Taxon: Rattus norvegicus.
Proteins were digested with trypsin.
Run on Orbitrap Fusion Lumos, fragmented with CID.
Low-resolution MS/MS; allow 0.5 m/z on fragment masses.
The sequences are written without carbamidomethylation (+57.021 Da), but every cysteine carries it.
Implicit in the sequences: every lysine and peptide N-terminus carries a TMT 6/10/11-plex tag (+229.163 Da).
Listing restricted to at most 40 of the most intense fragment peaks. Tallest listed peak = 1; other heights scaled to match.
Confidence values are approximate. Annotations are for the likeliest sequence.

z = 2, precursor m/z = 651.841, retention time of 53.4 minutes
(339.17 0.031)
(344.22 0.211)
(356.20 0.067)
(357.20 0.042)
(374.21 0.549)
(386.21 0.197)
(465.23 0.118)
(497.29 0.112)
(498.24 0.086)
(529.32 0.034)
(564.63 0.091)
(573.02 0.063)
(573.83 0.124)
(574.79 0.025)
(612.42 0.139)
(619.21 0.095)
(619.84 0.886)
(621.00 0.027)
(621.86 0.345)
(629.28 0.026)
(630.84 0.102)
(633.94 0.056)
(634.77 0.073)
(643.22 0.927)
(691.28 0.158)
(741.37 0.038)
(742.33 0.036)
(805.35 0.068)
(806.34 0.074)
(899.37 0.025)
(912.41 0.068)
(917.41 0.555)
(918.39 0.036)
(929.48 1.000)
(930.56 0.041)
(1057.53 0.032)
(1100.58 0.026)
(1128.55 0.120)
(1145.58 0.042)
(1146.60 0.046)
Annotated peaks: 356.20 y3-H2O | 374.21 y3 | 386.21 b1 | 465.23 b2-H2O or b6++ | 612.42 b3 | 643.22 prec-H2O++ | 691.28 y6 | 899.37 y8-H2O | 912.41 b6-NH3 | 917.41 y8 | 918.39 y8 iso1 | 929.48 b6 | 930.56 b6 iso1 | 1057.53 b7 | 1100.58 a8 | 1128.55 b8
Ranking:
1. RPEMADQAR (confidence 98%)
Modified residues: only the fixed ones
Calculated monoisotopic mass: 1301.6713 Da
Backbone bonds with an ion: 5 of 8
Order not shown by the fragments: P2-E3, M4-D6